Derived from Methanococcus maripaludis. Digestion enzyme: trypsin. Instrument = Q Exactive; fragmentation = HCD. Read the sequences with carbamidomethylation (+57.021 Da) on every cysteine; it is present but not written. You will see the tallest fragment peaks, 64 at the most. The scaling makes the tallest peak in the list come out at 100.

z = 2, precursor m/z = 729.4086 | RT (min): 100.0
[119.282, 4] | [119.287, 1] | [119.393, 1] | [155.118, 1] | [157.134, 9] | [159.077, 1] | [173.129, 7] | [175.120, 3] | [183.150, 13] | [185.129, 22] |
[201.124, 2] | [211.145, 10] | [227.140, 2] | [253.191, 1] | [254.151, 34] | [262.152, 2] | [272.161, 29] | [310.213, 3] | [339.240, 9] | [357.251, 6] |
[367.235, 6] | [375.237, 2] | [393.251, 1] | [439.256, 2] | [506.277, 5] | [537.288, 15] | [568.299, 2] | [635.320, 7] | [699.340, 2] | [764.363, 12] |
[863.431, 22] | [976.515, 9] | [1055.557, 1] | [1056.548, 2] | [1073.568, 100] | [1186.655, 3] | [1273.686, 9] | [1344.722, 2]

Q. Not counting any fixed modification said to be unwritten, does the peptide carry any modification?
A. No modifications to list.

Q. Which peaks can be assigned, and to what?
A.
  175.120 y1 +R
  262.152 y2 +S
  375.237 y3 +I
  506.277 y4 +M
  635.320 y5 +E
  764.363 y6 +E
  863.431 y7 +V
  976.515 y8 +I
  1073.568 y9 +P
  537.288 y9++
  1186.655 y10 +L
  1273.686 y11 +S
  1344.722 y12 +A
  185.129 b2 +LA
  272.161 b3 +S
  1055.557 y9-H2O
  1056.548 y9-NH3
  254.151 b3-H2O
  367.235 b4-H2O
  157.134 a2
  159.077 int. AS
  173.129 int. SL-CO
  183.150 int. LP-CO
  201.124 int. SL
  211.145 int. LP
  310.213 int. PIV
  439.256 int. PIVE
  568.299 int. PIVEE
  699.340 int. PIVEEM

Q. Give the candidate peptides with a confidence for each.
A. LASLPIVEEMISR
How sure: 99%

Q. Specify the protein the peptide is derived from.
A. Methenyltetrahydromethanopterin cyclohydrolase (mch, Q6LY02), residues 6 to 18.

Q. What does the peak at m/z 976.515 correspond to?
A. The annotation at m/z 976.515 is y8, which stands for the last 8 residues (IVEEMISR), charge 1+.

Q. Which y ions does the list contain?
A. y1, y2, y3, y4, y5, y6, y7, y8, y9, y10, y11 and y12.